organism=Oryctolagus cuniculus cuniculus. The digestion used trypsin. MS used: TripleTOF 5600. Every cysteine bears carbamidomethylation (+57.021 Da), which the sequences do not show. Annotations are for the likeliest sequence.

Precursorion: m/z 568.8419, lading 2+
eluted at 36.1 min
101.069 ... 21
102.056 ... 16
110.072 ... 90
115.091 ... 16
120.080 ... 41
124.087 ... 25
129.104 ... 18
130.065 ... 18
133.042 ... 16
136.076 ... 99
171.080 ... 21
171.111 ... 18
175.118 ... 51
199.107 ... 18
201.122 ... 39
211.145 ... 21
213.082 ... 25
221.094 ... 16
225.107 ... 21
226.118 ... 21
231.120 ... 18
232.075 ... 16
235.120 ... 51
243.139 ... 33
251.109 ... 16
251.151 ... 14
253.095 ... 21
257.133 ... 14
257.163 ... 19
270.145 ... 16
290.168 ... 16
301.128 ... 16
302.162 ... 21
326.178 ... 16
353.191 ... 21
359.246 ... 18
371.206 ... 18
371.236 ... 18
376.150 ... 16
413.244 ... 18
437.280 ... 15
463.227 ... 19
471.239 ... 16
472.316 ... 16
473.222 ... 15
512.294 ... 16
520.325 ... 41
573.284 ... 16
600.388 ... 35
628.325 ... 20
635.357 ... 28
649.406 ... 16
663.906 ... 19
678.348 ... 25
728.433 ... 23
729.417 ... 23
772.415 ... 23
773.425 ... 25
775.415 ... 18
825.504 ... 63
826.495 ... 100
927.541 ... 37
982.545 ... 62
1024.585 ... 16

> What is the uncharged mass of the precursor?
Evaluating 2 × (m/z − 1.00728) gives 1135.669 Da.

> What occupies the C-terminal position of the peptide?
R = arginine.

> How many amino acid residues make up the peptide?
10 amino acid residues.

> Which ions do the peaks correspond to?
y1 +R (175.12); y3 +LA (359.25); y4 +L (472.32); y5 +Q (600.39); y6 +Q (728.43); y7 +P (825.50); y7^2+ (413.24); y9^2+ +PT (512.29); b2 +LP (211.15); Q immonium (101.07)

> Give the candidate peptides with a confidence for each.
* LPTPQQLLAR (prob. 99%)

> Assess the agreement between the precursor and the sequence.
By calculation the m/z is 568.8429, which means an error of -1.8 ppm.

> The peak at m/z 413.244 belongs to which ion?
The ion y7^2+ gives the peak at m/z 413.244; it corresponds to the last 7 residues (PQQLLAR), charge 2+.

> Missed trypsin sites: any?
Zero.

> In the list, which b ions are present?
b2.